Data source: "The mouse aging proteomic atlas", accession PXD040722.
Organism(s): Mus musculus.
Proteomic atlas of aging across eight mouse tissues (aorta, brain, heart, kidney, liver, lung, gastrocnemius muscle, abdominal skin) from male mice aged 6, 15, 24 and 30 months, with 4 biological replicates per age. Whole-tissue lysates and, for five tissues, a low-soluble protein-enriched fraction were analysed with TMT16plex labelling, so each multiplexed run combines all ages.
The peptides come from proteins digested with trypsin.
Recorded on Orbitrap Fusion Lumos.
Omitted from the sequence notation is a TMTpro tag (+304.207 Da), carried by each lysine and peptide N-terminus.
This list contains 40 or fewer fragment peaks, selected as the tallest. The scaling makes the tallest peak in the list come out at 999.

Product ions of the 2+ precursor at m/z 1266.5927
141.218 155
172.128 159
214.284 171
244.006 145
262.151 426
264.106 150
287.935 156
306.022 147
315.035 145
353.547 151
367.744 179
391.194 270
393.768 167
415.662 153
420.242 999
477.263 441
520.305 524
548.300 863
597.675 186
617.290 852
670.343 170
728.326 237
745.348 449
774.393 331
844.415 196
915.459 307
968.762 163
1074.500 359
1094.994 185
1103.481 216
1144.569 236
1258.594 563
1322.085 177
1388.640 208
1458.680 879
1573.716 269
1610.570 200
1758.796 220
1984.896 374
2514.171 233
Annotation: 262.151 y2; 391.194 y3; 420.242 b1; 477.263 b2; 520.305 a3; 548.300 b3; 617.290 y5; 728.326 y6-17; 745.348 y6; 774.393 b5; 844.415 y7; 915.459 y8; 1074.500 b8; 1144.569 y10; 1258.594 y11; 1388.640 b11; 1458.680 y13; 1573.716 y14; 1758.796 y16; 1984.896 y18
Ranking:
- DGAPEGQDAENTQAVQPEESR, probability 0.99
Molecular formula: C96[13C]7H163N29[15N]2O43 | Precursor mass error: +0.5 ppm | Explained intensity: 73% | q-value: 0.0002 | Protein match: ATP-binding cassette sub-family C member 4 (Abcc4, E9Q236) | Residues: 671-691 | Precursor neutral mass: 2531.171 Da